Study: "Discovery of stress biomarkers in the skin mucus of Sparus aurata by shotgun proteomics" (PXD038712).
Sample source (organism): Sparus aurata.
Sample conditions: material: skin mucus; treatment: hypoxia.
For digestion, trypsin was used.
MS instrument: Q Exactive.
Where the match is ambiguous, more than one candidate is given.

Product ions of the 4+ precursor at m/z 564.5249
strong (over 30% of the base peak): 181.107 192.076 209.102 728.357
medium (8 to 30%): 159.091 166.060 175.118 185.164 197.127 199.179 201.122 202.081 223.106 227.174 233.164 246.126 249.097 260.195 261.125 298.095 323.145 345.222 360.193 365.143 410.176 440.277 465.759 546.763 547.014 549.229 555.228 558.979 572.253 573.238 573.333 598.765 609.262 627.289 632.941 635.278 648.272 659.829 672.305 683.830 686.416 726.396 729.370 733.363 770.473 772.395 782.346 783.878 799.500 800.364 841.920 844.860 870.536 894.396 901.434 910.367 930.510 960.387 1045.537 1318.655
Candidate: AHNSYVQHC(cam)IDWNRDVLK, probability 99%
Formula: C98H147N31O29S
Intensity explained: 48%
Bonds covered: 13 of 17
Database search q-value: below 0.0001
Protein's organism: Sparus aurata
Matched peaks: 159.091 -> W immonium, 181.107 -> a2, 202.081 -> internal NS, 209.102 -> b2, 260.195 -> y2, 298.095 -> internal HC(cam), 323.145 -> b3, 365.143 -> internal NSY, 410.176 -> b4, 465.759 -> y7++, 546.763 -> y17++++, 547.014 -> y17++++ isotope, 549.229 -> b9++, 555.228 -> b5-H2O, 572.253 -> internal DWNR, 573.238 -> b5, 632.941 -> b15+++, 659.829 -> y10++, 672.305 -> b6, 728.357 -> y11++, 783.878 -> y12-NH3++, 800.364 -> b7, 841.920 -> y13++, 930.510 -> y7, 1045.537 -> y8, 1318.655 -> y10